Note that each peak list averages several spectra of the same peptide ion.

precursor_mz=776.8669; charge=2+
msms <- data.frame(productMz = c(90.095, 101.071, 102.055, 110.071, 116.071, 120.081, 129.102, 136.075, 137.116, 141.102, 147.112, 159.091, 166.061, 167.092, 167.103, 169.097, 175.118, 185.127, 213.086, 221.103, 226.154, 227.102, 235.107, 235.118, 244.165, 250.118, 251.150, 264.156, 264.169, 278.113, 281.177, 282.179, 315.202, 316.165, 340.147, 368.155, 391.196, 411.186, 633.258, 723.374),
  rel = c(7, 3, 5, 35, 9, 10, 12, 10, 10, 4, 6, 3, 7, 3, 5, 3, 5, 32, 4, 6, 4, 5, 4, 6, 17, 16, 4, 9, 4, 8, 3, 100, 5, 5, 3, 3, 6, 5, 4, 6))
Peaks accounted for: 185.13 y1 +R(+10), 282.18 y2 +P, 278.11 b2 +NY, 391.20 b3 +L, 264.17 y2-H2O, 250.12 a2, 213.09 int DP, 227.10 int PE, 235.12 int HP, 368.16 int TEH, 102.06 E immonium, 110.07 H immonium, 136.08 Y immonium
Best candidate: NYLTEHPEATDPR(+10), probability 90%
Molecular formula: C60[13C]6H99N15[15N]4O24
Explained intensity: 59%
Source protein: D-tagatose-1,6-bisphosphate aldolase subunit GatY (gatY, P0C8J6)
Protein positions: 245-257
Species: Escherichia coli
Order taken from the database: N1-Y2, T4-D11

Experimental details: Taxonomy: Escherichia coli. Acquired with HCD fragmentation.